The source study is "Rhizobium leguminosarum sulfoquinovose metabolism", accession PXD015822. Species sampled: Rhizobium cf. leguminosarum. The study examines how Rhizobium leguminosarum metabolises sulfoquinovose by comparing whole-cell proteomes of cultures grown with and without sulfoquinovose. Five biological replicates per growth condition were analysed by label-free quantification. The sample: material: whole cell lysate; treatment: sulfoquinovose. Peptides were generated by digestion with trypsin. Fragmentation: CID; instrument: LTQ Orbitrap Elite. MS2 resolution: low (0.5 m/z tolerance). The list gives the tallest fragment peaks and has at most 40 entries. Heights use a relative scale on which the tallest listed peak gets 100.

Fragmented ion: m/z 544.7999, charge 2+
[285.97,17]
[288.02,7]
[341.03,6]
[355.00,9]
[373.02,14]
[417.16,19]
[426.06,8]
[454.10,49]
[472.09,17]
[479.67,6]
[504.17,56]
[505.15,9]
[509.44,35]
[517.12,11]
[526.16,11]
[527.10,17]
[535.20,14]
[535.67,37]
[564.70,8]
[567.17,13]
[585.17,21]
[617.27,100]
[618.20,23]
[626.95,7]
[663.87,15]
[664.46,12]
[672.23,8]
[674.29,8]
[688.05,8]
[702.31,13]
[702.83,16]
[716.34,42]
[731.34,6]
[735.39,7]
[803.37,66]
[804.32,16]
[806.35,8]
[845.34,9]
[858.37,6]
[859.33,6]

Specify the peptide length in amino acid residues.
Residues: 10.

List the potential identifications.
  DGLSVISELR | confident

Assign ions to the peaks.
285.97 -> b3 | 288.02 -> y2 | 355.00 -> b4-H2O | 373.02 -> b4 | 417.16 -> y3 | 454.10 -> b5-H2O | 472.09 -> b5 | 504.17 -> y4 | 505.15 -> y4 13C | 535.67 -> p-H2O²⁺ | 567.17 -> b6-H2O | 585.17 -> b6 | 617.27 -> y5 | 618.20 -> y5 13C | 672.23 -> b7 | 716.34 -> y6 | 803.37 -> y7 | 804.32 -> y7 13C

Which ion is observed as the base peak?
mz=617.27; ion=y5; description=the last 5 residues (ISELR), charge 1+